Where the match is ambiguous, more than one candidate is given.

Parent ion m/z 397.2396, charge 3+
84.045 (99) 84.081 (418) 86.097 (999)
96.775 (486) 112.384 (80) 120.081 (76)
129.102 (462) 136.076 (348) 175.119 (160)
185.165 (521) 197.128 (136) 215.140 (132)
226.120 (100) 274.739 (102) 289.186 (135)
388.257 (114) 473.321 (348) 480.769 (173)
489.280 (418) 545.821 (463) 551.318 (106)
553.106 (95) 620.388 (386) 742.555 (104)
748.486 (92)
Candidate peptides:
- VLNDKFGIKR [0.99]
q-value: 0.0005
Protein's organism: Bacillus subtilis
Neutral mass: 1188.697 Da
Order taken from the database: N3-D4, G7-K9
What each peak is:
84.045 (99)(n/a) 84.081 (418)(immonium K-NH3) 86.097 (999)(immonium L/I)
96.775 (486)(n/a) 112.384 (80)(n/a) 120.081 (76)(immonium F)
129.102 (462)(n/a) 136.076 (348)(n/a) 175.119 (160)(y_1+)
185.165 (521)(a_2+) 197.128 (136)(n/a) 215.140 (132)(n/a)
226.120 (100)(n/a) 274.739 (102)(n/a) 289.186 (135)(n/a)
388.257 (114)(n/a) 473.321 (348)(y_4+) 480.769 (173)(y_8-NH3++)
489.280 (418)(y_8++) 545.821 (463)(y_9++) 551.318 (106)(n/a)
553.106 (95)(n/a) 620.388 (386)(y_5+) 742.555 (104)(n/a)
748.486 (92)(y_6+)

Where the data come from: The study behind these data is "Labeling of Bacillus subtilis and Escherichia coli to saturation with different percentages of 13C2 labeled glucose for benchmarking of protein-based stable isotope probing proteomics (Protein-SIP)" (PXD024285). Species in the dataset: Escherichia coli and Bacillus subtilis subsp. subtilis 6051-HGW. Protease for the digest: trypsin. These are HCD spectra acquired on Q Exactive Plus.